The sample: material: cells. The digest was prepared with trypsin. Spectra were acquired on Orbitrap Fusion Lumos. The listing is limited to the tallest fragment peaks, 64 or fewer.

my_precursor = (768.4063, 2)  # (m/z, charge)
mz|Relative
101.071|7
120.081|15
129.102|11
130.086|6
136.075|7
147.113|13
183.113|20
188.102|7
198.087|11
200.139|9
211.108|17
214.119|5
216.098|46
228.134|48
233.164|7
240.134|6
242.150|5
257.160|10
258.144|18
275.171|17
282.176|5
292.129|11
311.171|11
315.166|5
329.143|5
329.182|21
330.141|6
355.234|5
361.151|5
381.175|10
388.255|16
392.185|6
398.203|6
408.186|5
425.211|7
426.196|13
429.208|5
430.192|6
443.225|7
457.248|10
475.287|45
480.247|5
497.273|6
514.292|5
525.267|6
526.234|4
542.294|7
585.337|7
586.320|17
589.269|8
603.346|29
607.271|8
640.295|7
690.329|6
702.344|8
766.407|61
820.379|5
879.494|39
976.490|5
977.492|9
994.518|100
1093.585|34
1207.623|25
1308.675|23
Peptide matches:
* LNTNVDLYQSLQK (prob. 0.99)
Formula: C67H110N18O23; Intensity explained: 83%; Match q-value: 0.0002; Precursor neutral mass: 1534.798 Da; Order not fixed by the main ion series: L1-N2
Fragment ions:
y1	147.113
y2	275.171
y3	388.255
y4	475.287
y5	603.346
y6	766.407
y7	879.494
y8	994.518
y9	1093.585
y10	1207.623
y11	1308.675
b2	228.134
b3	329.182
b4	443.225
b5	542.294
y1-H2O	129.102
y1-NH3	130.086
y2-H2O	257.160
y2-NH3	258.144
y5-H2O	585.337
y5-NH3	586.320
y8-NH3	977.492
b2-NH3	211.108
b3-H2O	311.171
b4-H2O	425.211
b4-NH3	426.196
b5-NH3	525.267
b6-NH3	640.295
a2	200.139
int(NT-CO)	188.102
int(NT-H2O)	198.087
int(NV)	214.119
int(NT)	216.098
int(LQ)	242.150
int(YQ)	292.129
int(TNV)	315.166
int(NVD)	329.143
int(NTN)	330.141
int(NTNV)	429.208
int(TNVD)	430.192
imm Q	101.071
imm Y	136.075